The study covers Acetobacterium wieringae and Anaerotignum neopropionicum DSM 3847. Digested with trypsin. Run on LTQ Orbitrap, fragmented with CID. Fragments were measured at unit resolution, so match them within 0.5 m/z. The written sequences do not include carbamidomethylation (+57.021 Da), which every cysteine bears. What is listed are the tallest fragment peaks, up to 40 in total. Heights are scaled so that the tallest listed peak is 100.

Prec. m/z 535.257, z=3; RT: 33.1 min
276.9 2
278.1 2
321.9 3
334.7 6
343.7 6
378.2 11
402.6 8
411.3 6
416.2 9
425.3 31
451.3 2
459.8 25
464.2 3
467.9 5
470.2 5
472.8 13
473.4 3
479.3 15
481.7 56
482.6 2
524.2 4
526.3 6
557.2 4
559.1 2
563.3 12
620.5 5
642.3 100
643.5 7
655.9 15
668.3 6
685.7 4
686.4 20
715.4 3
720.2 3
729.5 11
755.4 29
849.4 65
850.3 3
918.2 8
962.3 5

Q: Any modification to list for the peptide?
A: No, none to report.

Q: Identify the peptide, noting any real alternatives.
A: NHFASEYIYNAFK (very high)

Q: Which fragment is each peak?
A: 321.9 -> y5(2+) | 343.7 -> b6(2+) | 378.2 -> y6(2+) | 416.2 -> b7-18(2+) | 425.3 -> b7(2+) | 459.8 -> y7(2+) | 470.2 -> b4 | 472.8 -> b8-18(2+) | 479.3 -> y4 | 481.7 -> b8(2+) | 557.2 -> b5 | 563.3 -> b9(2+) | 620.5 -> b10(2+) | 642.3 -> y5 | 643.5 -> y5 M+1 | 655.9 -> b11(2+) | 686.4 -> b6 | 729.5 -> b12(2+) | 755.4 -> y6 | 849.4 -> b7 | 850.3 -> b7 M+1 | 962.3 -> b8

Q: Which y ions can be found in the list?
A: y4, y5, y6 and y7.

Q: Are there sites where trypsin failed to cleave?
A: None.